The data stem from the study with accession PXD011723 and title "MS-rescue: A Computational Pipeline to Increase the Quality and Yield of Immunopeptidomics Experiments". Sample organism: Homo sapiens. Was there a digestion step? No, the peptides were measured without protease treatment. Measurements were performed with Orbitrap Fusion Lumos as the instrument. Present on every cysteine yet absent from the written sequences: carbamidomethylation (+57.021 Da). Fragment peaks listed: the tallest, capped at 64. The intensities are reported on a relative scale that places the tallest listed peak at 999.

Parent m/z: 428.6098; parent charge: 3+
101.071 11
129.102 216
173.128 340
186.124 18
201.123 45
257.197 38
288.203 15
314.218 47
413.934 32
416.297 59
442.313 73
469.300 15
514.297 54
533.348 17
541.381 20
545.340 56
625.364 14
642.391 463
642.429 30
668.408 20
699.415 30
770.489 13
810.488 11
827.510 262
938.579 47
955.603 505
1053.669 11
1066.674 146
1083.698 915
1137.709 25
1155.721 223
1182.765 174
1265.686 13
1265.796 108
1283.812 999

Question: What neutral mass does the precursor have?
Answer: 1282.808 Da, calculated as (m/z − 1.00728) × 3.

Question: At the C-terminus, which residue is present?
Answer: K = lysine.

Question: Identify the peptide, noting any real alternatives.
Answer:
1) TVKKGKPELRK (0.99)

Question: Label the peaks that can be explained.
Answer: 416.297 y3; 545.340 y4; 642.391 y5; 770.489 y6; 827.510 y7; 955.603 y8; 1083.698 y9; 1182.765 y10; 201.123 b2; 642.429 b6; 1137.709 b10; 129.102 y1-H2O; 625.364 y5-NH3; 810.488 y7-NH3; 938.579 y8-NH3; 469.300 y8-H2O++; 1066.674 y9-NH3; 533.348 y9-H2O++; 173.128 a2; 1283.812 precursor; 186.124 internal KG; 257.197 internal KK; 314.218 internal KKG; 442.313 internal KKGK